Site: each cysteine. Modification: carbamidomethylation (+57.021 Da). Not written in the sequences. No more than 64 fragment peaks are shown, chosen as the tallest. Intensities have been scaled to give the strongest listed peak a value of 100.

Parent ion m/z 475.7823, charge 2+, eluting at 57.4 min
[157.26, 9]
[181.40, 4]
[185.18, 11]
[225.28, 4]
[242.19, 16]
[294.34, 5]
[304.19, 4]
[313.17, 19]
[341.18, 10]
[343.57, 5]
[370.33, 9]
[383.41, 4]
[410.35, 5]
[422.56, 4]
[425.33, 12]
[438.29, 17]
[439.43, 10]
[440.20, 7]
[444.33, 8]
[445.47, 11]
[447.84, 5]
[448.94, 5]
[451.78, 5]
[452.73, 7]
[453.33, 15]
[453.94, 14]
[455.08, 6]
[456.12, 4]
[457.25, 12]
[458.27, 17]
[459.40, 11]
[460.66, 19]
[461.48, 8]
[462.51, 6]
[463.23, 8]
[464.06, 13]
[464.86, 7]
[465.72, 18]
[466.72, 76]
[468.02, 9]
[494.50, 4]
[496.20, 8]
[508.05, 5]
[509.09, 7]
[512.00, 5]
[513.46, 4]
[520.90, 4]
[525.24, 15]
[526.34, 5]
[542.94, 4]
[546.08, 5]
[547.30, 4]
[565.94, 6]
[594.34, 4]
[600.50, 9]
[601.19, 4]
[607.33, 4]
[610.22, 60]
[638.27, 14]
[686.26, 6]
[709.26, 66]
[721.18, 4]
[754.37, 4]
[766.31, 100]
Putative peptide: ALGVNAMLR(+6) (confidence 0.99)
Modifications: a heavy SILAC label on R9; Calculated mass: 949.5475 Da; Precursor mass error: +2.7 ppm; Intensity explained: 50%; Backbone bonds with an ion: 6 of 8; Source protein: Cellular retinoic acid-binding protein 1 (Crabp1, P62965); Residues: 22-30; Organism: Mus musculus
Ions assigned: a2 (157.26) | b2 (185.18) | b3 (242.19) | y2 (294.34) | b4 (341.18) | y3 (425.33) | b5-17 (438.29) | p-18^2 (466.72) | y4 (496.20) | y5 (610.22) | y6 (709.26) | y7 (766.31)

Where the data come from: The sample was sourced from Mus musculus. Recorded for this sample: strain: TtT/GF; material: cultured cells; silac mix: vehicle (light) and SB431542 TGFβ receptor I inhibitor (heavy); fraction: fraction 24. Proteolytic enzyme: trypsin. Tandem mass spectra were obtained on LTQ Orbitrap. The fragment scans are low resolution (about ±0.5 m/z).